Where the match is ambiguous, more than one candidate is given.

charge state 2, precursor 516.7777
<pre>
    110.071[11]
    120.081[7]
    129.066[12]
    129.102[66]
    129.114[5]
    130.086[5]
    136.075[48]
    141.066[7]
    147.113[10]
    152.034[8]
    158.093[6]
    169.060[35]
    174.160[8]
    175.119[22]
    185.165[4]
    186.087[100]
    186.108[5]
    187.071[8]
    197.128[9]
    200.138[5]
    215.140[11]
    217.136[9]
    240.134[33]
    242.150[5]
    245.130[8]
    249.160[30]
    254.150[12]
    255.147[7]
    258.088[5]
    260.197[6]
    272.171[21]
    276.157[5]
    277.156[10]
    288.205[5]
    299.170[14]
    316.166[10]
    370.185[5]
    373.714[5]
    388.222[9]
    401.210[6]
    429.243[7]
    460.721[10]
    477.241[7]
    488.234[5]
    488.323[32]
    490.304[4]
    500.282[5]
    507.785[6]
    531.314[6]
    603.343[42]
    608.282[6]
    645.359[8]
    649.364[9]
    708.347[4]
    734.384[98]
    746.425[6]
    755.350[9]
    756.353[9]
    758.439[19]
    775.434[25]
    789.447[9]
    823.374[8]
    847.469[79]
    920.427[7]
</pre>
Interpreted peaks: 175.119 y1 +R, 288.205 y2 +I, 488.323 y4 +TV, 603.343 y5 +D, 734.384 y6 +M, 847.469 y7 +I, 186.087 b2 +GQ, 299.170 b3 +I, 169.060 b2-17, 158.093 a2, 217.136 int(IM-28), 242.150 int(QI), 245.130 int(IM), 129.114 imm. R
Leading candidate: GQIMDTVIR
Est. probability: 99%
Chemical formula: C43H77N13O14S | Calculated mass: 1031.5434 Da | Intensity explained: 45% | Bonds covered: 6 of 8

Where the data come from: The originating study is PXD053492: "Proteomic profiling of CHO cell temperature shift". The sample derives from Cricetulus griseus. Digestion: trypsin. The instrument was Orbitrap Eclipse, and the fragmentation method was HCD.